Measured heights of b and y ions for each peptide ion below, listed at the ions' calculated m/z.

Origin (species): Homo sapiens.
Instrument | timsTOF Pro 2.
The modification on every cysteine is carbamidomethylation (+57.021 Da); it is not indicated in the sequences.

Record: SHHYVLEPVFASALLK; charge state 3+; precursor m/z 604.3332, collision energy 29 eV
433.711 679 b7(2+)
444.318 572 y4
482.238 999 b8(2+)
602.387 656 y6
737.373 717 b6
749.456 892 y7
848.524 549 y8
866.416 679 b7
945.577 412 y9
1074.619 496 y10

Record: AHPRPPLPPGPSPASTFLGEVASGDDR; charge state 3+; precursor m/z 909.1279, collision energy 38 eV
510.791 565 b10(2+)
549.226 322 y5
602.833 999 b12(2+)
620.263 446 y6
633.802 585 y12(2+)
686.878 398 b14(2+)
719.332 394 y7
769.447 103 b7
905.396 243 y9
930.442 609 y19(2+)
978.969 350 y20(2+)
1018.480 462 y10
1020.574 482 b10
1089.079 482 b22(2+)
1204.659 283 b12
1259.140 123 y25(2+)
1266.596 302 y12
1521.718 255 y15

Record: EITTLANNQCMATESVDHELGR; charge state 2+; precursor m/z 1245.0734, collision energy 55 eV
474.267 705 y4
611.326 650 y5
726.353 650 y6
743.393 559 b7
912.453 671 y8
985.495 482 b9
1041.496 999 y9
1142.544 573 y10
1145.526 370 b10
1213.581 342 y11
1632.710 335 y14

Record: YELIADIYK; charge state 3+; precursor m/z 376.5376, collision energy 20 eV
293.113 353 b2
361.708 958 y6(2+)
406.197 470 b3
418.250 795 y7(2+)
482.771 999 y8(2+)
519.281 636 b4
609.324 878 y5
722.408 982 y6
818.429 460 b7
835.492 332 y7

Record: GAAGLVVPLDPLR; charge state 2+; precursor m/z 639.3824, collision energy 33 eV
370.208 271 b5
385.256 492 y3
469.277 215 b6
500.283 100 y4
568.345 439 b7
613.367 243 y5
710.420 999 y6
809.488 728 y7
908.556 647 y8
1021.640 299 y9
1078.662 218 y10

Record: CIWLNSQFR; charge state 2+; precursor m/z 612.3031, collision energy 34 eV
274.122 186 b2
460.201 372 b3
537.278 703 y4
651.321 790 y5
764.405 470 y6
950.484 540 y7
1063.568 999 y8

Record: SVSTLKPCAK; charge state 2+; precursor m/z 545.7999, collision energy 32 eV
475.233 412 y4
488.271 540 b5
603.328 628 y5
716.412 405 y6
817.460 189 y7
904.492 999 y8
944.487 304 b9

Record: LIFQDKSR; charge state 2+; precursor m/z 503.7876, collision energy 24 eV
227.175 123 b2
374.244 208 b3
502.302 118 b4
505.273 122 y4
633.331 459 y5
780.400 999 y6
893.484 102 y7